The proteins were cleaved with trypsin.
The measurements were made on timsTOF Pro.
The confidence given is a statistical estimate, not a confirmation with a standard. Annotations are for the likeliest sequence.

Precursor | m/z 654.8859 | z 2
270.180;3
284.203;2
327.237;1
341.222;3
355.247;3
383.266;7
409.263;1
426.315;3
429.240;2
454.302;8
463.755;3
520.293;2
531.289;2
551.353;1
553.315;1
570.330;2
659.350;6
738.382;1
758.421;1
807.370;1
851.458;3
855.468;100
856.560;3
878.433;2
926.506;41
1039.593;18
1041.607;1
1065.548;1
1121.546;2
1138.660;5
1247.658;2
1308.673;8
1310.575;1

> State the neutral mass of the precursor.
Take the m/z, subtract 1.00728, multiply what remains by 2, and you get 1307.757 Da.

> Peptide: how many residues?
A total of 12 residues.

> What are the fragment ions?
  531.289 y4
  659.350 y5
  758.421 y6
  855.468 y7
  926.506 y8
  463.755 y8^2
  1039.593 y9
  520.293 y9^2
  1138.660 y10
  270.180 b3
  383.266 b4
  454.302 b5
  551.353 b6

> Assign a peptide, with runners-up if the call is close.
AVVLAPVQEVQR
Probability: 99%
Other candidates: -

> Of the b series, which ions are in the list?
b3, b4, b5 and b6.